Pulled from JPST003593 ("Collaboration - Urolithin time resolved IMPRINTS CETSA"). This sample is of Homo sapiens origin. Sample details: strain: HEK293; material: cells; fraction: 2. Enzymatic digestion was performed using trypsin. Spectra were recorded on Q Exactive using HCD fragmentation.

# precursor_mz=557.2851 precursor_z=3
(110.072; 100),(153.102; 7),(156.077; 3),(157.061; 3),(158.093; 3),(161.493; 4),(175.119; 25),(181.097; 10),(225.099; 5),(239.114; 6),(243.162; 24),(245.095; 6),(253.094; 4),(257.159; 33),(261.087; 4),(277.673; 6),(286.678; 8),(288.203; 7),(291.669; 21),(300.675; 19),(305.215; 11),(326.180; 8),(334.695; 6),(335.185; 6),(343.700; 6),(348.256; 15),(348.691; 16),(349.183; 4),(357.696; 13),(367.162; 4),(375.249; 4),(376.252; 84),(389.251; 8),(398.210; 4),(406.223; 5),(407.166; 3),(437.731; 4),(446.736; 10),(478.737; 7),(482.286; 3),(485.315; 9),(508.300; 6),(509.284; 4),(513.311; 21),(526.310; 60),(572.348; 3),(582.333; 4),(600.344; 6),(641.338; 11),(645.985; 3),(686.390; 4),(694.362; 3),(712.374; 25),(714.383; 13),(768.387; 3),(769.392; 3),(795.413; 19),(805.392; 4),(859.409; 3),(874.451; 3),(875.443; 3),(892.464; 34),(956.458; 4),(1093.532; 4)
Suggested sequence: (tmtpro)-AHSNPM(ox)ADHTLR
Estimated confidence: confident, 99%
Modified residues: a TMTpro tag on the N-terminus and oxidation on M6; Molecular formula: C63[13C]7H113N21[15N]2O22S; Monoisotopic mass: 1668.8327 Da; Matched intensity: 82%; Bonds covered: 11 of 11; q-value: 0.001; Protein match: tRNA (guanine-N(7)-)-methyltransferase (METTL1, Q9UBP6); Location: 25-36; Taxon: Homo sapiens; Neutral mass: 1668.833 Da; Residues the ladder does not order: none
Interpreted peaks:
(110.072; 100) H immonium,(153.102; 7) n/a,(156.077; 3) n/a,(157.061; 3) n/a,(158.093; 3) y1-NH3,(161.493; 4) n/a,(175.119; 25) y1,(181.097; 10) n/a,(225.099; 5) int. HS,(239.114; 6) int. HT,(243.162; 24) n/a,(245.095; 6) int. PM(ox),(253.094; 4) int. DH,(257.159; 33) b2++,(261.087; 4) n/a,(277.673; 6) n/a,(286.678; 8) n/a,(288.203; 7) y2,(291.669; 21) b3-H2O++,(300.675; 19) b3++,(305.215; 11) tag ion,(326.180; 8) n/a,(334.695; 6) n/a,(335.185; 6) n/a,(343.700; 6) n/a,(348.256; 15) a1,(348.691; 16) b4-H2O++,(349.183; 4) b4-NH3++,(357.696; 13) b4++,(367.162; 4) n/a,(375.249; 4) n/a,(376.252; 84) b1,(389.251; 8) y3,(398.210; 4) n/a,(406.223; 5) b5++,(407.166; 3) n/a,(437.731; 4) n/a,(446.736; 10) y8-CH4SO++,(478.737; 7) y8++,(482.286; 3) n/a,(485.315; 9) a2,(508.300; 6) y4-H2O,(509.284; 4) y4-NH3,(513.311; 21) b2,(526.310; 60) y4,(572.348; 3) a3,(582.333; 4) b3-H2O,(600.344; 6) b3,(641.338; 11) y5,(645.985; 3) n/a,(686.390; 4) a4,(694.362; 3) y6-H2O,(712.374; 25) y6,(714.383; 13) b4,(768.387; 3) n/a,(769.392; 3) n/a,(795.413; 19) y7-CH4SO,(805.392; 4) n/a,(859.409; 3) y7,(874.451; 3) n/a,(875.443; 3) n/a,(892.464; 34) y8-CH4SO,(956.458; 4) y8,(1093.532; 4) y10-CH4SO